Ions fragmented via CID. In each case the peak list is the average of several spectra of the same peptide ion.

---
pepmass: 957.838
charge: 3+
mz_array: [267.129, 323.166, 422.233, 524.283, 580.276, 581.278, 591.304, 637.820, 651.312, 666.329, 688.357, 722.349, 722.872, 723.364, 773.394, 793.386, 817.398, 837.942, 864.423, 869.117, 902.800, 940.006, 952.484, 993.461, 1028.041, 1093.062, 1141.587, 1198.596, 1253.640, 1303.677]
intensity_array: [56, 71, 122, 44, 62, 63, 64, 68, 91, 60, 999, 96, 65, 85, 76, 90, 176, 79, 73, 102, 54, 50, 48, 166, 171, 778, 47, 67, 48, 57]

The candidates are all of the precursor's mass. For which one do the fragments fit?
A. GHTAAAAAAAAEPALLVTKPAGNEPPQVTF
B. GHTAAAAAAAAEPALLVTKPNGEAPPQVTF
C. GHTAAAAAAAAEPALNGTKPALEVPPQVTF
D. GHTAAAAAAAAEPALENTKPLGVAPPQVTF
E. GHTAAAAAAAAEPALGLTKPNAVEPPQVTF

Candidate E, GHTAAAAAAAAEPALGLTKPNAVEPPQVTF. b and y ions matched: 15 for A, 13 for B, 15 for C, 13 for D and 19 for E.

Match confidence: very high
Interpreted peaks:
267.129 → y2
323.166 → internal PPQ
422.233 → internal PPQV
580.276 → b7
581.278 → b14²⁺
591.304 → y5
637.820 → b15²⁺
651.312 → b8
666.329 → b16²⁺
688.357 → y6
722.349 → b9
722.872 → b17²⁺
723.364 → b17²⁺ isotope
773.394 → b18²⁺
793.386 → b10
817.398 → y7
864.423 → b11
940.006 → y18²⁺
993.461 → b12
1028.041 → b23²⁺
1198.596 → y11
1253.640 → b27²⁺